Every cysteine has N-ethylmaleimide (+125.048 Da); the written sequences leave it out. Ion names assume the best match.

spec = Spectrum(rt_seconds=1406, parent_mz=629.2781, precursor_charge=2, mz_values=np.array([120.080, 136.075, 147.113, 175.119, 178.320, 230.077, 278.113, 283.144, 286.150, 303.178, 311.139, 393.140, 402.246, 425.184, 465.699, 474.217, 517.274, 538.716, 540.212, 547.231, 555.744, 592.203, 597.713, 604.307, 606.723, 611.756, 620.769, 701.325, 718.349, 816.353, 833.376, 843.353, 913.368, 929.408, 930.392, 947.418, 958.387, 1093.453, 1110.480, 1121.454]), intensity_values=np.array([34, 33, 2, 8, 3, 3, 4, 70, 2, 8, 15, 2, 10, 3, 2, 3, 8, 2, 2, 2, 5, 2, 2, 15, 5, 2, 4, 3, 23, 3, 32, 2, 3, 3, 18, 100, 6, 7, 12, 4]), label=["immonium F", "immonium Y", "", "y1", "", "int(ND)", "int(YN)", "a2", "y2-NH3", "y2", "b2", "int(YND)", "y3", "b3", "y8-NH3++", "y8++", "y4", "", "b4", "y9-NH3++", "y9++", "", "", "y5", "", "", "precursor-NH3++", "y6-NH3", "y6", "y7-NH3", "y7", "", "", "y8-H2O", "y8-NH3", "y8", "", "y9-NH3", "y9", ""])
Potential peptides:
* FYNDNSDVQR (near certain, 99%)
Modified residues: none; Elemental formula: C53H76N16O20; Error: -0.4 ppm; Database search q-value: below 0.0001; Specificity: one end was not made by the enzyme; Residues whose order the peaks leave open: none

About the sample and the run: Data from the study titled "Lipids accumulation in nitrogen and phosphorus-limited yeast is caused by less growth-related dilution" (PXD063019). The study covers Yarrowia lipolytica and Rhodotorula toruloides. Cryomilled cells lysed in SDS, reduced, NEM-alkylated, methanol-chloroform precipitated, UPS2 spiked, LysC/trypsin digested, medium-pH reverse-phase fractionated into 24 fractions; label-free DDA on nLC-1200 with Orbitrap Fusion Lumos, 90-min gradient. The sample: strain: IFO0880; material: cells; method: label-free data-dependent acquisition, Orbitrap Fusion Lumos. Proteins were digested with trypsin. Fragmented using HCD.